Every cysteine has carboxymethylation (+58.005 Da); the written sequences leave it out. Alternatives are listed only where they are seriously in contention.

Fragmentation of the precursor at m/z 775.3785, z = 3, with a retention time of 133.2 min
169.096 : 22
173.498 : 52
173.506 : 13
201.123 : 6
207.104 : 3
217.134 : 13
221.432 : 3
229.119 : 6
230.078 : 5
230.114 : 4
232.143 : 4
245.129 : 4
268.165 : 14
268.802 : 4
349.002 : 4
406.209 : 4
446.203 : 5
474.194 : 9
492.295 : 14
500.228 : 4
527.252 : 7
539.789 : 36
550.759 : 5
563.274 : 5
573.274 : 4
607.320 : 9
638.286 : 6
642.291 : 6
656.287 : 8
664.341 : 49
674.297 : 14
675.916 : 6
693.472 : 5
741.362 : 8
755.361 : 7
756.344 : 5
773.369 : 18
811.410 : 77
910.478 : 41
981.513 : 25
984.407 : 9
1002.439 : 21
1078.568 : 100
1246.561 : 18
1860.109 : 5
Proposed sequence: VEESTQVGGDPFPAVFGDFLGR [99%]
Mods: none
Monoisotopic mass: 2323.1121 Da
Precursor error: +0.7 ppm
Ion assignments: y10 1078.57, y7 811.41, y6 664.34, y8 910.48, y10^2 539.79, y9 981.51, int(PA) 169.10, b10 1002.44, b12 1246.56, b7 773.37, int(PAV) 268.17, b6 674.30, y4 492.30, int(PF-28) 217.13, y5 607.32, b6-18 656.29, b7-18 755.36, b2 229.12, a2 201.12, int(GGD) 230.08, b7-17 756.34, y7^2 406.21, y2 232.14, int(TQ) 230.11, int(PF) 245.13

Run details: The analysed material came from Sus scrofa. Experimental condition: material: small intestinal submucosa; treatment: decellularized (commercial). The enzyme used for digestion was trypsin. Instrument = Orbitrap Fusion.